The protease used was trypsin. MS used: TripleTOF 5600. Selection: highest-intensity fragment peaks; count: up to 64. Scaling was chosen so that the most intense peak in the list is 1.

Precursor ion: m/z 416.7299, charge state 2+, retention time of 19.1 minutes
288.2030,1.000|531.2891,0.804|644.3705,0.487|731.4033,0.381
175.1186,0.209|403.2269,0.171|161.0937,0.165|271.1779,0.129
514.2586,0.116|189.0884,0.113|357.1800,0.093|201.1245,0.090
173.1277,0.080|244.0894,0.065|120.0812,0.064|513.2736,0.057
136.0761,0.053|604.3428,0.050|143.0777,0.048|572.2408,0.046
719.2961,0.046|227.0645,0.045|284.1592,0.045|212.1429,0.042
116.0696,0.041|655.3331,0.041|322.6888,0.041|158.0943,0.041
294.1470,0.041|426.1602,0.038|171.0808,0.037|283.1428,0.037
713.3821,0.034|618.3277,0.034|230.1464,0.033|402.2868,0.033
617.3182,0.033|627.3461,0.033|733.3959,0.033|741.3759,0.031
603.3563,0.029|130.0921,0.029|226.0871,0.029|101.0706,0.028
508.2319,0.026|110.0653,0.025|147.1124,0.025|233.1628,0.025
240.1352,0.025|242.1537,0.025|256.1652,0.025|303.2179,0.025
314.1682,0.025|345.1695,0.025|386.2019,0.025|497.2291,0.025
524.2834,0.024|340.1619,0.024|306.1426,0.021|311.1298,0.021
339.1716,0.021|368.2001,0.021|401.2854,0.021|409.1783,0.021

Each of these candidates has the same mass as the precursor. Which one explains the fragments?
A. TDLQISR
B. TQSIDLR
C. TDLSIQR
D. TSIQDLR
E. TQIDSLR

Answer: D, TSIQDLR.

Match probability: 99%
Annotation:
175.1186  y1
288.2030  y2
403.2269  y3
531.2891  y4
644.3705  y5
322.6888  y5++
731.4033  y6
189.0884  b2
158.0943  y1-NH3
271.1779  y2-NH3
386.2019  y3-NH3
513.2736  y4-H2O
514.2586  y4-NH3
627.3461  y5-NH3
284.1592  b3-H2O
161.0937  a2
173.1277  int. SI-CO
201.1245  int. SI
101.0706  imm(Q)